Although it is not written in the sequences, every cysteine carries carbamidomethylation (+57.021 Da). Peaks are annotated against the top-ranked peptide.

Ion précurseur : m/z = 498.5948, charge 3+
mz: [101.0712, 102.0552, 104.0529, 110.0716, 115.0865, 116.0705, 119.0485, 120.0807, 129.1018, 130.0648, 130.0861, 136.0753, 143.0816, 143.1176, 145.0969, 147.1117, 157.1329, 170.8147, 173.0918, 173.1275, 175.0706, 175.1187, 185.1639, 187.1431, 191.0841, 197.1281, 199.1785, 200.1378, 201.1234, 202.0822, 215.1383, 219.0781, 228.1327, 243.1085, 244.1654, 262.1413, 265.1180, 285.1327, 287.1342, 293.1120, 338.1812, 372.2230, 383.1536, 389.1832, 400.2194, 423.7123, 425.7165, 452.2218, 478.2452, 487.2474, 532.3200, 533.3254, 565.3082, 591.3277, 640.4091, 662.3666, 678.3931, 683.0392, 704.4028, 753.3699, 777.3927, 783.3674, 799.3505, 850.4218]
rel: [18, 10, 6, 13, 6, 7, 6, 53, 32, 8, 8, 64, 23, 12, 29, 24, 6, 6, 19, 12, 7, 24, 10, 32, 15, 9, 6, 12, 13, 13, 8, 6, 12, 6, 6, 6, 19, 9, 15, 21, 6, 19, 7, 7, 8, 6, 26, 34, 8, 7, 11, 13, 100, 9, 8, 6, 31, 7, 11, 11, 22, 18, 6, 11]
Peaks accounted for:
101.0712  immonium Q
136.0753  immonium Y
145.0969  a2
173.0918  b2
175.1187  y1
287.1342  b3
338.1812  y2
372.2230  a4
400.2194  b4
452.2218  y3
487.2474  b5
565.3082  y4
678.3931  y5
799.3505  b8-NH3
Likeliest peptide: TANLSSNQIINYR
Chance of being right: 99%
Modified residues: none; Chemical formula: C63H104N20O22; Precursor error: -0.6 ppm; Intensity explained: 38%; Bond coverage: 9 of 12; Protein match: Clathrin heavy chain (AXG93_2402s1260, A0A176VTJ1); Species: Marchantia polymorpha; Measured neutral mass: 1492.763 Da

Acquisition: Species of origin: Marchantia polymorpha. Sample conditions: run type: fraction series; material: thallus with rhizoids; pooled conditions: Tak-1, Tak-2, Mpfer-1, Mpmri-1; extract: strong cation exchange fractionation; fraction: SCX fraction 6. Protease for the digest: trypsin. Precursors were fragmented using HCD; instrument: Q Exactive Plus.